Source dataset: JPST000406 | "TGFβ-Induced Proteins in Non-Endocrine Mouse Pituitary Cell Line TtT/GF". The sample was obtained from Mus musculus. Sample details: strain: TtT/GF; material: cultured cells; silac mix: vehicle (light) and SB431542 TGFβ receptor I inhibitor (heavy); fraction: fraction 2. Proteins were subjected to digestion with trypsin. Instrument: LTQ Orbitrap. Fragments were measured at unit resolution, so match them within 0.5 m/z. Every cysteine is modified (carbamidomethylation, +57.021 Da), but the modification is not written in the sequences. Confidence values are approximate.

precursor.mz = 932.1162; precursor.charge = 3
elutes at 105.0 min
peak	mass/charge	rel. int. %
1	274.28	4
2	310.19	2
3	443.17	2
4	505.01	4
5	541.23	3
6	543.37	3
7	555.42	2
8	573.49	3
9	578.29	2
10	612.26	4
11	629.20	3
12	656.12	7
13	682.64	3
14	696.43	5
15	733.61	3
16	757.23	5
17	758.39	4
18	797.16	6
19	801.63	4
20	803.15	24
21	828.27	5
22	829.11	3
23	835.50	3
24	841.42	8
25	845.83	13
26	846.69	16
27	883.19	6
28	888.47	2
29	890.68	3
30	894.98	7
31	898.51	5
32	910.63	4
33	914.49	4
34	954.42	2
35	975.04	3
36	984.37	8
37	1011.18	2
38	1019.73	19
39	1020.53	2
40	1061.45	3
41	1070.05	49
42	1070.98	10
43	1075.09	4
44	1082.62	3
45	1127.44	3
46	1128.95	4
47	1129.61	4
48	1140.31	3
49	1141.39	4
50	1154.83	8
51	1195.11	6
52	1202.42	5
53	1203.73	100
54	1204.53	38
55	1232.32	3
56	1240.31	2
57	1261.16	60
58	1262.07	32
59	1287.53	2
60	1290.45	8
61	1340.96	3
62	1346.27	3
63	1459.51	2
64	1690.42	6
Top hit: ICDPGLTAFEPEALGNLVEGMDFHR(+6.02) (high)
Theoretical neutral mass: 2793.3198 Da
Mass error: +2.5 ppm
From protein: Calcium/calmodulin-dependent protein kinase type II subunit delta (Camk2d, Q6PHZ2)
Protein positions: 372-396
Observed mass: 2793.327 Da
Assignments: y10++ 612.26, b6 656.12, b7 757.23, y22+++ 803.15, b8 828.27, b8 isotope 829.11, y15++ 845.83, y17++ 984.37, y18++ 1019.73, y19++ 1070.05, y22++ 1203.73, y23++ 1261.16, y24++ 1340.96